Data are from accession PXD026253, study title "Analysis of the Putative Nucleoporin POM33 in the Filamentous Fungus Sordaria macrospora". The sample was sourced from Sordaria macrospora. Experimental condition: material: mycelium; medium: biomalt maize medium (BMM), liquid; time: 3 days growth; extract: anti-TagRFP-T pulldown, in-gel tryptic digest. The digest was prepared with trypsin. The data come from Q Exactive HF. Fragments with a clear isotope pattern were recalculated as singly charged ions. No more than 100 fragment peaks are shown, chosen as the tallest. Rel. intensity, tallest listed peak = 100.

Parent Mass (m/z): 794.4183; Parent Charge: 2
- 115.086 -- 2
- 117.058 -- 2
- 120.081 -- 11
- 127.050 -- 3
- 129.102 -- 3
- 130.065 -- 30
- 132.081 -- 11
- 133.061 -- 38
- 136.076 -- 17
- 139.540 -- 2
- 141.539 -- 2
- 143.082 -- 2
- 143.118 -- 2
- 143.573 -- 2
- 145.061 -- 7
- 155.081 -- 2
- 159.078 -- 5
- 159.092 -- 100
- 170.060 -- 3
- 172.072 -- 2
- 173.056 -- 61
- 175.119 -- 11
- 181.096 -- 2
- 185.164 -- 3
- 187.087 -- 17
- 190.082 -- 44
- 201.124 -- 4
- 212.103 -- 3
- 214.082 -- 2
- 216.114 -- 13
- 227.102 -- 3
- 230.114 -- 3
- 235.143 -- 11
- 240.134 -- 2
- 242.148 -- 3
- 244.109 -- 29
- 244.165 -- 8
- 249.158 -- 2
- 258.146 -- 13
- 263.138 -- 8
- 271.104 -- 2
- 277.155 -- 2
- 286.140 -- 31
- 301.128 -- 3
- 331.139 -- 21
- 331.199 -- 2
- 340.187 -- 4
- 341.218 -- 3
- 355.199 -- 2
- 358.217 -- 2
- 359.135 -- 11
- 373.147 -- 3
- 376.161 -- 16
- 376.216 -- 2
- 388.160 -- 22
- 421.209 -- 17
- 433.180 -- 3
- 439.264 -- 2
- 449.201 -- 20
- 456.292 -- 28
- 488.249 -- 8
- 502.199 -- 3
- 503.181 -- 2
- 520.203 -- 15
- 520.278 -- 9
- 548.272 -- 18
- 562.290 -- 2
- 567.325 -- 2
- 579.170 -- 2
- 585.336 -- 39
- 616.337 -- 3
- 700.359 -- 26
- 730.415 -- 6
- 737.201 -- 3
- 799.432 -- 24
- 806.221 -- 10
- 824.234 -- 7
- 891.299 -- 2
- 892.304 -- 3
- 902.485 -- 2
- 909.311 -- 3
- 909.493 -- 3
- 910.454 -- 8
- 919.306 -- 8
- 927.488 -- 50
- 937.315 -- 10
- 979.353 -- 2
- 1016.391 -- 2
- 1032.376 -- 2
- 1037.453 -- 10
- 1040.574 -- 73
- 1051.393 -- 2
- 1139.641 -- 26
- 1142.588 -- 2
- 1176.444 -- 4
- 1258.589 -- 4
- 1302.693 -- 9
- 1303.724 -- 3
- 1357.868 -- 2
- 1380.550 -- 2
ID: N[Deamidated]GIYVIQVDEPALR
Probability: 0.99
Lower-ranked matches: none
Formula: C71H114N18O23
Calculated monoisotopic mass: 1586.8304 Da
Precursor error: -5.3 ppm
Explained intensity: 48%
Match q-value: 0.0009
Protein's organism: Sordaria macrospora
Measured neutral mass: 1586.822 Da
Residues the ladder does not order: N1-G2, P11-L13
Fragment ions: 136.076 (Y immonium) | 145.061 (a2+) | 173.056 (b2+) | 175.119 (y1+) | 227.102 (EP internal) | 235.143 (YV-CO internal) | 242.148 (IQ internal) | 249.158 (IY-CO internal) | 258.146 (a3+) | 263.138 (YV internal) | 277.155 (IY internal) | 286.140 (b3+) | 341.218 (VIQ internal) | 421.209 (a4+) | 439.264 (y4-NH3+) | 449.201 (b4+) | 456.292 (y4+) | 520.278 (a5+) | 548.272 (b5+) | 567.325 (y5-H2O+) | 585.336 (y5+) | 700.359 (y6+) | 799.432 (y7+) | 910.454 (y8-NH3+) | 927.488 (y8+) | 1040.574 (y9+) | 1139.641 (y10+) | 1302.693 (y11+)